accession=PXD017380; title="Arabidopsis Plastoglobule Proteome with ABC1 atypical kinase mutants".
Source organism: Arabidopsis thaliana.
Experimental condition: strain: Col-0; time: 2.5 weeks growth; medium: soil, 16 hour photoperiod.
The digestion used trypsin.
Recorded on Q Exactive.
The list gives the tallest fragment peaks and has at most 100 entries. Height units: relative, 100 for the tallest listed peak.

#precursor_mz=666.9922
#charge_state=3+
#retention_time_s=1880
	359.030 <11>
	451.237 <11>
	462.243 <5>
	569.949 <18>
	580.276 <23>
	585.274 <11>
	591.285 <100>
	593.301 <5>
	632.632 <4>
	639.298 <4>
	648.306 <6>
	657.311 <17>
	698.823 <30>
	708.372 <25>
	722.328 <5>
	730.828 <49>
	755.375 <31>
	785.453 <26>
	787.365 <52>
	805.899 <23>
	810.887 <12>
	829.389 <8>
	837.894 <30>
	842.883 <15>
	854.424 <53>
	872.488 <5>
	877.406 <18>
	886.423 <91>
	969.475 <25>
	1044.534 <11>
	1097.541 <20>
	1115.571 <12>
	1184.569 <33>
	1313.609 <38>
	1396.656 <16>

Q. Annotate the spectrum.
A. y3 +FER at 451.24, y4 +E at 580.28, y5 +K at 708.37, y7 +NF at 969.48, y8 +Q at 1097.54, y9 +S at 1184.57, y10 +E at 1313.61, y10^2+ at 657.31, y11^2+ +M[Oxidation] at 730.83, y12^2+ +L at 787.37, y13^2+ +T at 837.89, y14^2+ +P at 886.42, y14^3+ at 591.29, y10-H2O^2+ at 648.31, y11-CH4SO at 1396.66, y11-NH3^2+ at 722.33, y12-CH4SO^2+ at 755.38, y13-CH4SO^2+ at 805.90, y13-NH3^2+ at 829.39, y14-CH4SO^2+ at 854.42, y14-H2O^2+ at 877.41

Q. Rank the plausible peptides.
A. LNPTLM[Oxidation]ESQNFKEFER, probability 0.99